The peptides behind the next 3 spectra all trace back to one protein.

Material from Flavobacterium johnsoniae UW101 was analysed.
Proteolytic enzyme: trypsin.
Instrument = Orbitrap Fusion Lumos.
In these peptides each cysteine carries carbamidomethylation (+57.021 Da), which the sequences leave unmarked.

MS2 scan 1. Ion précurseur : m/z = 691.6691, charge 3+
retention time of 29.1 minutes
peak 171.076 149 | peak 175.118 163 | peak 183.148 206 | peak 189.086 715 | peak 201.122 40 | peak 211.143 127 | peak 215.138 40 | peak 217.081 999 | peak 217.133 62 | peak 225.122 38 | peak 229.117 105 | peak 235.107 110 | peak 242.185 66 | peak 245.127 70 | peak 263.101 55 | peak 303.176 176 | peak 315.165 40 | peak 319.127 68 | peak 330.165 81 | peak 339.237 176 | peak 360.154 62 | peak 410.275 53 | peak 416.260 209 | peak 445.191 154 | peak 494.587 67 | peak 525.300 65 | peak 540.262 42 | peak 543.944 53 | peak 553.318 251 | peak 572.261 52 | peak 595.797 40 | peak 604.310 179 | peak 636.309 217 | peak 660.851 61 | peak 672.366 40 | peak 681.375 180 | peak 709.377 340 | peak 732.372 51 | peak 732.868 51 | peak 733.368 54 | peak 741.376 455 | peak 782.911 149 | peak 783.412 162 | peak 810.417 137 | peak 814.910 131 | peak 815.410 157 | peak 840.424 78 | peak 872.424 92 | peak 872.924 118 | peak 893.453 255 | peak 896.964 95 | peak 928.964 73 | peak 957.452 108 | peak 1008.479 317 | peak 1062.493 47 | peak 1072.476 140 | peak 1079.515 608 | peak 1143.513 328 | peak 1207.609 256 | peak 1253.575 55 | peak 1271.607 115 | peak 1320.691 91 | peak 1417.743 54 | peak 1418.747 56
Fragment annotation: 217.081 = b2 | 189.086 = a2 | 1079.515 = y9-CH4SO | 741.376 = y12++ | 709.377 = y12-CH4SO++ | 1143.513 = y9 | 1008.479 = y8-CH4SO | 1207.609 = y10-CH4SO | 893.453 = y7-CH4SO | 553.318 = y4 | 636.309 = y10++ | 416.260 = y3 | 183.148 = internal PL-CO | 681.375 = y5 | 604.310 = y10-CH4SO++ | 303.176 = y2 | 339.237 = internal PLK | 175.118 = y1 | 783.412 = y13-CH4SO++ 13C | 815.410 = y13++ 13C | 445.191 = b4 | 782.911 = y13-CH4SO++ | 1072.476 = y8 | 810.417 = y6 | 814.910 = y13++ | 211.143 = internal PL | 872.924 = y14++ 13C | 1271.607 = y10 | 235.107 = internal DF-CO | 957.452 = y7 | 229.117 = internal LD | 896.964 = y15-CH4SO++ | 872.424 = y14++ | 1320.691 = y11-CH4SO | 330.165 = b3 | 840.424 = y14-CH4SO++ | 928.964 = y15++ | 245.127 = internal FP | 242.185 = internal LK | 525.300 = internal PLKAD | 360.154 = internal DFP | 217.133 = internal FP-CO | 1418.747 = y12-CH4SO 13C | 263.101 = internal DF | 1417.743 = y12-CH4SO | 733.368 = y12-NH3++ 13C | 410.275 = internal PLKA | 572.261 = y9++ | 732.868 = y12-NH3++ | 732.372 = y12-H2O++ | 540.262 = y9-CH4SO++ | 315.165 = internal KAD | 201.122 = internal LD-CO
First choice: SELDFPLKADM[Oxidation]EQHIQR [high, 99%]

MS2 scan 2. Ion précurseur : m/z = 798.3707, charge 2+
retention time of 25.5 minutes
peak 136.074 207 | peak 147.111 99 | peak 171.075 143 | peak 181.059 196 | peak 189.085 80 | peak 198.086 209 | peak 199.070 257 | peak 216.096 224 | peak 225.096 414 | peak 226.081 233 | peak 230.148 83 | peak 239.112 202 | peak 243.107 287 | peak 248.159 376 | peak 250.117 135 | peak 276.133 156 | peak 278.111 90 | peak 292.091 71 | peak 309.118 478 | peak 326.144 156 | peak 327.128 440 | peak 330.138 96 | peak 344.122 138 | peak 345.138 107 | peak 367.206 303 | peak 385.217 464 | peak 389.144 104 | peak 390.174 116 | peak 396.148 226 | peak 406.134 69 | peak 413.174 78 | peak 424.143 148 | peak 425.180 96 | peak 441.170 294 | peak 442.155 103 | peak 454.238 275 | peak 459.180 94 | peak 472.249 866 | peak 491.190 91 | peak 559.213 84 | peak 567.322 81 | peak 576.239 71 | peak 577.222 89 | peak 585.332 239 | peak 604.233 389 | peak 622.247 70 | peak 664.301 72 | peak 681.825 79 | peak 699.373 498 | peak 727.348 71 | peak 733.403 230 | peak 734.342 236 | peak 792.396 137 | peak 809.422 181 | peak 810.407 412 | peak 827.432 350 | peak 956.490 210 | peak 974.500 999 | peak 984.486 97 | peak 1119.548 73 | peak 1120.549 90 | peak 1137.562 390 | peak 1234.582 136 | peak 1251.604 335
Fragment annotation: 974.500 = y8 | 472.249 = y4 | 699.373 = y6 | 385.217 = y3 | 327.128 = b3-H2O | 225.096 = internal SH | 810.407 = y7-NH3 | 1137.562 = y9 | 604.233 = b5-H2O | 248.159 = y2 | 827.432 = y7 | 1251.604 = y10 | 367.206 = y3-H2O | 441.170 = b4-H2O | 243.107 = internal QN | 454.238 = y4-H2O | 199.070 = b2-H2O | 585.332 = y5 | 216.096 = internal SQ | 956.490 = y8-H2O | 198.086 = internal SQ-H2O | 136.074 = imm. Y | 239.112 = internal HT | 809.422 = y7-H2O | 326.144 = internal SHT | 276.133 = internal FQ | 1234.582 = y10-NH3 | 250.117 = internal NY-CO | 390.174 = internal FQN | 345.138 = b3 | 442.155 = b4-NH3 | 147.111 = y1 | 425.180 = internal NYF | 330.138 = internal SQN | 459.180 = b4 | 278.111 = internal NY | 1120.549 = y9-H2O 13C | 230.148 = y2-H2O | 567.322 = y5-H2O | 189.085 = a2 | 681.825 = y11-NH3++ | 1119.548 = y9-H2O | 622.247 = b5
First choice: ESQNYFQNISHTK [high, 99%]

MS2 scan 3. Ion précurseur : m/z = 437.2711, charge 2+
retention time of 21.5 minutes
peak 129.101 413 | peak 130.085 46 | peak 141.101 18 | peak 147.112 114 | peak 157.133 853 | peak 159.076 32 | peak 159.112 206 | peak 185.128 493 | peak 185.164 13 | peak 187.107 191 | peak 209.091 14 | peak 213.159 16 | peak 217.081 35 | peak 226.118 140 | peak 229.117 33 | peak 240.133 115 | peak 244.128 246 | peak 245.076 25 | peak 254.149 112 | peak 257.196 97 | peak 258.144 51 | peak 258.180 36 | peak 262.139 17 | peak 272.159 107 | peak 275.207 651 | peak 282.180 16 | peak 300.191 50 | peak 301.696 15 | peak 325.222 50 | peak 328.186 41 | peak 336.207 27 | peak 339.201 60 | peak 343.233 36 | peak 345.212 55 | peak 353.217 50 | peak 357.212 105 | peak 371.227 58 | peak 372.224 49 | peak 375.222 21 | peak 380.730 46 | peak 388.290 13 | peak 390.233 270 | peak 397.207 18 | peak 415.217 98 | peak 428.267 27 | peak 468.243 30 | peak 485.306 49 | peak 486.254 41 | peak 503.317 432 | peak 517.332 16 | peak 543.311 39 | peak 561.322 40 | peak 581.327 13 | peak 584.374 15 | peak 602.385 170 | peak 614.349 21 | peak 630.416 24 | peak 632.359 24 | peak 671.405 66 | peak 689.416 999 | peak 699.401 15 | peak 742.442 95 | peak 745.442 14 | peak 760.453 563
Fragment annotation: 689.416 = y6 | 157.133 = a2 | 275.207 = y2 | 760.453 = y7 | 185.128 = b2 | 503.317 = y4 | 129.101 = y1-H2O | 390.233 = y3 | 244.128 = internal DK | 159.112 = internal SV-CO | 187.107 = internal SV | 602.385 = y5 | 240.133 = internal ASV-H2O | 147.112 = y1 | 254.149 = b3-H2O | 272.159 = b3 | 357.212 = internal LDK | 415.217 = internal SVLD | 257.196 = y2-H2O | 742.442 = y7-H2O | 671.405 = y6-H2O | 371.227 = b4 | 345.212 = y6++ | 258.144 = internal ASV | 353.217 = b4-H2O | 300.191 = internal SVL | 372.224 = y3-H2O | 485.306 = y4-H2O | 380.730 = y7++ | 130.085 = y1-NH3 | 328.186 = internal VLD | 258.180 = y2-NH3 | 343.233 = a4 | 229.117 = internal LD | 159.076 = internal AS | 428.267 = precursor-H2O++ | 336.207 = y6-H2O++ | 282.180 = internal SVL-H2O | 213.159 = internal VL | 301.696 = y5++ | 584.374 = y5-H2O | 581.327 = b6-H2O | 185.164 = internal VL-CO
First choice: LASVLDKK [high, 99%]

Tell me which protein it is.
GAF domain-containing protein (Fjoh_4927, A5FA41).

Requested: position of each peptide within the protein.
ESQNYFQNISHTK (426-438), SELDFPLKADMEQHIQR (509-525), LASVLDKK (580-587).

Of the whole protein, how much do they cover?
Covered residues: 38/789 (5%).